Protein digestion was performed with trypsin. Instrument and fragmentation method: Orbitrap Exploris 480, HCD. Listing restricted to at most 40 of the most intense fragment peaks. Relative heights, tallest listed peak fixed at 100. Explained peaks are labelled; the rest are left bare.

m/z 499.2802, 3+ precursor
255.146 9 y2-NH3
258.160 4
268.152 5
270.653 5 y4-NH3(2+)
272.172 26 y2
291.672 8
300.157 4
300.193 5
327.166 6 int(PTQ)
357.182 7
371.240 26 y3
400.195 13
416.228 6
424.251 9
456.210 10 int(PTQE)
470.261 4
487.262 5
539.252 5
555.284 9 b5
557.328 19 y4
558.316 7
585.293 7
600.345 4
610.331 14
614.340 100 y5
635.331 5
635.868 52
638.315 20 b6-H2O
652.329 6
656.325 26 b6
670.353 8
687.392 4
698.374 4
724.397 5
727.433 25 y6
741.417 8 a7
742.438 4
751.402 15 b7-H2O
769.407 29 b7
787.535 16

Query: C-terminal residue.
It is arginine (R).

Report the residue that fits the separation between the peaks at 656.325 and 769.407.
With a residue mass of 113.084, leucine or isoleucine (L/I) matches the gap of 113.082.

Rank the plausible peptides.
VPTQETLLGWVPR [99%]

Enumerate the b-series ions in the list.
b5, b6 and b7.

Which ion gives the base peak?
The peak at m/z 614.340 is the ion y5, which here means the last 5 residues (GWVPR), charge 1+.

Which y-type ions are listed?
y2, y3, y4, y5 and y6.